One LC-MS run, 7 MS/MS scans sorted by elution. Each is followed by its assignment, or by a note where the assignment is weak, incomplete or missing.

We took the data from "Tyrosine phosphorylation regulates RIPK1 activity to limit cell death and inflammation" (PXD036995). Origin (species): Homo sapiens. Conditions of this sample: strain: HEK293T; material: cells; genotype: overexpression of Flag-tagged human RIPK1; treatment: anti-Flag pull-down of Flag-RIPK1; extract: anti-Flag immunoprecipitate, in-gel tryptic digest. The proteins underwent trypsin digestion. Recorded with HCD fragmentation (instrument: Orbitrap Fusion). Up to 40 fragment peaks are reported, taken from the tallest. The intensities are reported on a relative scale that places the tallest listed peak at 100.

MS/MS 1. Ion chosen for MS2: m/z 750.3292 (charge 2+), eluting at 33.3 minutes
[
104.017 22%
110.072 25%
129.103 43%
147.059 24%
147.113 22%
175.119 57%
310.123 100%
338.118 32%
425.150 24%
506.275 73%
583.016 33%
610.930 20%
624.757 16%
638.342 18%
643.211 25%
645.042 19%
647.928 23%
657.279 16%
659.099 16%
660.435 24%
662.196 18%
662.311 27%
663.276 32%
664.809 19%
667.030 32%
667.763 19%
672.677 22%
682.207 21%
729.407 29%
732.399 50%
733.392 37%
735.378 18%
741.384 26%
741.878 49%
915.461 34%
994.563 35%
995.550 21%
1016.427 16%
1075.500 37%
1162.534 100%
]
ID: C(+71.04)YSC(+57.02)GEFGHIQK [0.40]
Peak assignments:
[
104.017 22% (n/a)
110.072 25% (immonium H)
129.103 43% (y1-H2O)
147.059 24% (a1)
147.113 22% (y1)
175.119 57% (n/a)
310.123 100% (a2)
338.118 32% (b2)
425.150 24% (b3)
506.275 73% (n/a)
583.016 33% (n/a)
610.930 20% (n/a)
624.757 16% (n/a)
638.342 18% (n/a)
643.211 25% (n/a)
645.042 19% (n/a)
647.928 23% (n/a)
657.279 16% (n/a)
659.099 16% (n/a)
660.435 24% (n/a)
662.196 18% (n/a)
662.311 27% (n/a)
663.276 32% (n/a)
664.809 19% (n/a)
667.030 32% (n/a)
667.763 19% (n/a)
672.677 22% (n/a)
682.207 21% (n/a)
729.407 29% (y6)
732.399 50% (n/a)
733.392 37% (n/a)
735.378 18% (n/a)
741.384 26% (n/a)
741.878 49% (n/a)
915.461 34% (n/a)
994.563 35% (n/a)
995.550 21% (n/a)
1016.427 16% (n/a)
1075.500 37% (y9)
1162.534 100% (y10)
]

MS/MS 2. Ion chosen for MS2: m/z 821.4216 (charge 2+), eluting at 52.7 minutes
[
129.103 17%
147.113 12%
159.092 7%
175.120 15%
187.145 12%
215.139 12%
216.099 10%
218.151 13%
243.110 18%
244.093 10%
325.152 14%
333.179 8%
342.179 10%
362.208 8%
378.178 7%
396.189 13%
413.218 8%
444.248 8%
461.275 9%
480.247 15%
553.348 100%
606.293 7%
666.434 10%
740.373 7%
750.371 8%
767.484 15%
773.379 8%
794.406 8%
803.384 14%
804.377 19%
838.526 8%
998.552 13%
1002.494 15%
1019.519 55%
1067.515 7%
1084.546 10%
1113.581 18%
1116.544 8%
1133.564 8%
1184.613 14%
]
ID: not identified

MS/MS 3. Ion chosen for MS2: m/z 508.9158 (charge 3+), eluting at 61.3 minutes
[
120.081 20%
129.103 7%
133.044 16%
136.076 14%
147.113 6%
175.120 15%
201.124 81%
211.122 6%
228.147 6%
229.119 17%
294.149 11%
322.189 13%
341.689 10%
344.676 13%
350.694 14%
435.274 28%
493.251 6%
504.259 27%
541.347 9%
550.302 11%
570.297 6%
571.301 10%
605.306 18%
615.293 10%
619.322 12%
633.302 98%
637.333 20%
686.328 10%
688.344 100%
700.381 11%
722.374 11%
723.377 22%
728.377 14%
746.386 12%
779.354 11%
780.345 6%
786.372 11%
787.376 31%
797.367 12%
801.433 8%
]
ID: ARFEE(-18.01)LC(+57.02)SDLFR [0.55]; else ARFEELC(+57.02)S(-18.01)DLFR [0.15]
Localization is not certain.
Peak assignments for the leading candidate:
[
120.081 20% (immonium F)
129.103 7% (n/a)
133.044 16% (immonium C(cam))
136.076 14% (n/a)
147.113 6% (n/a)
175.120 15% (y1)
201.124 81% (n/a)
211.122 6% (b2-NH3)
228.147 6% (b2)
229.119 17% (n/a)
294.149 11% (n/a)
322.189 13% (y2)
341.689 10% (n/a)
344.676 13% (n/a)
350.694 14% (n/a)
435.274 28% (y3)
493.251 6% (n/a)
504.259 27% (b4)
541.347 9% (n/a)
550.302 11% (y4)
570.297 6% (n/a)
571.301 10% (n/a)
605.306 18% (n/a)
615.293 10% (b5)
619.322 12% (y5-H2O)
633.302 98% (n/a)
637.333 20% (y5)
686.328 10% (n/a)
688.344 100% (n/a)
700.381 11% (a6)
722.374 11% (n/a)
723.377 22% (n/a)
728.377 14% (b6)
746.386 12% (n/a)
779.354 11% (y6-H2O)
780.345 6% (y6-NH3)
786.372 11% (n/a)
787.376 31% (n/a)
797.367 12% (y6)
801.433 8% (n/a)
]

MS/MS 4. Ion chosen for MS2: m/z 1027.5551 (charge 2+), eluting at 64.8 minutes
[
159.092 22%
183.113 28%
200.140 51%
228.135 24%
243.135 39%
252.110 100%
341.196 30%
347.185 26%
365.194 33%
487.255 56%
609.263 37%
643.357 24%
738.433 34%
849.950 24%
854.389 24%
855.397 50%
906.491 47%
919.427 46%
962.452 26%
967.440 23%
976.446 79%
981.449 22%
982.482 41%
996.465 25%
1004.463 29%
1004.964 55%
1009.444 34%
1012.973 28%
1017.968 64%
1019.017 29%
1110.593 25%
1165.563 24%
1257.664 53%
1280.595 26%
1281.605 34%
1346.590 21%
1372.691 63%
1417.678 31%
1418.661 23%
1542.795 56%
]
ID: IELK(+27.99)GIDFKEDGNILGHK [0.90]
Protein's organism: Aequorea victoria
Peak assignments:
[
159.092 22% (n/a)
183.113 28% (n/a)
200.140 51% (n/a)
228.135 24% (n/a)
243.135 39% (b2)
252.110 100% (n/a)
341.196 30% (y3)
347.185 26% (n/a)
365.194 33% (n/a)
487.255 56% (n/a)
609.263 37% (n/a)
643.357 24% (n/a)
738.433 34% (y7)
849.950 24% (y15++)
854.389 24% (n/a)
855.397 50% (n/a)
906.491 47% (y16++)
919.427 46% (n/a)
962.452 26% (n/a)
967.440 23% (n/a)
976.446 79% (n/a)
981.449 22% (n/a)
982.482 41% (n/a)
996.465 25% (n/a)
1004.463 29% (n/a)
1004.964 55% (n/a)
1009.444 34% (n/a)
1012.973 28% (n/a)
1017.968 64% (n/a)
1019.017 29% (n/a)
1110.593 25% (y10)
1165.563 24% (n/a)
1257.664 53% (y11)
1280.595 26% (n/a)
1281.605 34% (n/a)
1346.590 21% (n/a)
1372.691 63% (y12)
1417.678 31% (n/a)
1418.661 23% (n/a)
1542.795 56% (y14)
]

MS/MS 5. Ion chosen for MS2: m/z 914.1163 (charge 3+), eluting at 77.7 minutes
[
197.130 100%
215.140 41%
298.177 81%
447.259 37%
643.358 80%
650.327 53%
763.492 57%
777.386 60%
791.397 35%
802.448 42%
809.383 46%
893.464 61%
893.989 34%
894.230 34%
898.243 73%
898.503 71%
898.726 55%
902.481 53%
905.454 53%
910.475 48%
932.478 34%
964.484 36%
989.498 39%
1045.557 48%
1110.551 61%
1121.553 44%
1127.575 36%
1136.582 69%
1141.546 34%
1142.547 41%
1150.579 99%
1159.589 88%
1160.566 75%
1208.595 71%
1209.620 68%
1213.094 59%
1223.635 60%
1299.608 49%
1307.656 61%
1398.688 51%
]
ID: LTTPTYGDLNH(+15.99)LVSATM(+15.99)SGVTTC(+57.02)LR [0.25]; else LTTP(+15.99)TYGDLNHLVSATM(+15.99)SGVTTC(+57.02)LR [0.15]
Localization is not certain.
Peak assignments for the leading candidate:
[
197.130 100% (b2-H2O)
215.140 41% (b2)
298.177 81% (b3-H2O)
447.259 37% (n/a)
643.358 80% (n/a)
650.327 53% (y5)
763.492 57% (n/a)
777.386 60% (n/a)
791.397 35% (b15-H2O++)
802.448 42% (n/a)
809.383 46% (n/a)
893.464 61% (y8)
893.989 34% (n/a)
894.230 34% (n/a)
898.243 73% (n/a)
898.503 71% (n/a)
898.726 55% (n/a)
902.481 53% (n/a)
905.454 53% (n/a)
910.475 48% (n/a)
932.478 34% (n/a)
964.484 36% (n/a)
989.498 39% (n/a)
1045.557 48% (n/a)
1110.551 61% (n/a)
1121.553 44% (n/a)
1127.575 36% (n/a)
1136.582 69% (n/a)
1141.546 34% (y10)
1142.547 41% (y10 isotope)
1150.579 99% (n/a)
1159.589 88% (n/a)
1160.566 75% (n/a)
1208.595 71% (n/a)
1209.620 68% (n/a)
1213.094 59% (y22++)
1223.635 60% (n/a)
1299.608 49% (y12)
1307.656 61% (n/a)
1398.688 51% (y13)
]

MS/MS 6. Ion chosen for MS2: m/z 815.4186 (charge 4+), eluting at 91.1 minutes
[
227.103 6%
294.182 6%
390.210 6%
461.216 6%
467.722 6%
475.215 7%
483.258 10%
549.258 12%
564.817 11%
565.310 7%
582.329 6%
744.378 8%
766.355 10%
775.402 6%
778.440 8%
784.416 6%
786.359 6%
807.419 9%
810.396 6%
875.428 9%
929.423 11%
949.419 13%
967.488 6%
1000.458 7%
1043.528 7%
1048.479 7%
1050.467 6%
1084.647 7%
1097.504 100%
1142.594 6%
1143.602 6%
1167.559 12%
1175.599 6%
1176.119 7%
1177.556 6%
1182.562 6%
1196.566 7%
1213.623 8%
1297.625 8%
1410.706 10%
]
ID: M(+15.99)KE(-18.01)IAEAYLGYPVTNAVITVPAYFNDSQR [0.15]; else M(+15.99)KEIAE(-18.01)AYLGYPVTNAVITVPAYFNDSQR [0.15]
Localization is not certain.
Peak assignments for the leading candidate:
[
227.103 6% (n/a)
294.182 6% (n/a)
390.210 6% (y3)
461.216 6% (n/a)
467.722 6% (b8++)
475.215 7% (n/a)
483.258 10% (int. PVTNA)
549.258 12% (y9++)
564.817 11% (n/a)
565.310 7% (n/a)
582.329 6% (int. PVTNAV)
744.378 8% (n/a)
766.355 10% (y6)
775.402 6% (n/a)
778.440 8% (n/a)
784.416 6% (n/a)
786.359 6% (n/a)
807.419 9% (n/a)
810.396 6% (n/a)
875.428 9% (b16++)
929.423 11% (y7)
949.419 13% (n/a)
967.488 6% (n/a)
1000.458 7% (y8)
1043.528 7% (n/a)
1048.479 7% (n/a)
1050.467 6% (n/a)
1084.647 7% (n/a)
1097.504 100% (y9)
1142.594 6% (n/a)
1143.602 6% (n/a)
1167.559 12% (n/a)
1175.599 6% (n/a)
1176.119 7% (n/a)
1177.556 6% (n/a)
1182.562 6% (n/a)
1196.566 7% (y10)
1213.623 8% (n/a)
1297.625 8% (y11)
1410.706 10% (y12)
]

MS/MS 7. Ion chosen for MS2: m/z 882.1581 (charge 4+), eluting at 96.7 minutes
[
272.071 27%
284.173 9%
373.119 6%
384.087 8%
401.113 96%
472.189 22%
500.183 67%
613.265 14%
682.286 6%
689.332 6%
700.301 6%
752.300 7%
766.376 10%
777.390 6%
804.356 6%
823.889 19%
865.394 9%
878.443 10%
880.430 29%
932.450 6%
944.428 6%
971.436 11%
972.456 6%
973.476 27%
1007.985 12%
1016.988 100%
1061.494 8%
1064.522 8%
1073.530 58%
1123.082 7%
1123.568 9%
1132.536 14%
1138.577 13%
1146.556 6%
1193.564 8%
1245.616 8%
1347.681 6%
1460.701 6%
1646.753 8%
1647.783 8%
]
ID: FRC(+47.98)PEALFQPSFLGMESC(+57.02)GIHETTFNSIMK [0.35]
Peak assignments:
[
272.071 27% (n/a)
284.173 9% (n/a)
373.119 6% (n/a)
384.087 8% (n/a)
401.113 96% (n/a)
472.189 22% (n/a)
500.183 67% (n/a)
613.265 14% (n/a)
682.286 6% (n/a)
689.332 6% (y12++)
700.301 6% (n/a)
752.300 7% (b6)
766.376 10% (n/a)
777.390 6% (n/a)
804.356 6% (y14-NH3++)
823.889 19% (n/a)
865.394 9% (b7)
878.443 10% (n/a)
880.430 29% (n/a)
932.450 6% (n/a)
944.428 6% (n/a)
971.436 11% (y17++)
972.456 6% (n/a)
973.476 27% (n/a)
1007.985 12% (n/a)
1016.988 100% (n/a)
1061.494 8% (n/a)
1064.522 8% (n/a)
1073.530 58% (n/a)
1123.082 7% (n/a)
1123.568 9% (n/a)
1132.536 14% (n/a)
1138.577 13% (n/a)
1146.556 6% (n/a)
1193.564 8% (y21++)
1245.616 8% (n/a)
1347.681 6% (n/a)
1460.701 6% (n/a)
1646.753 8% (n/a)
1647.783 8% (n/a)
]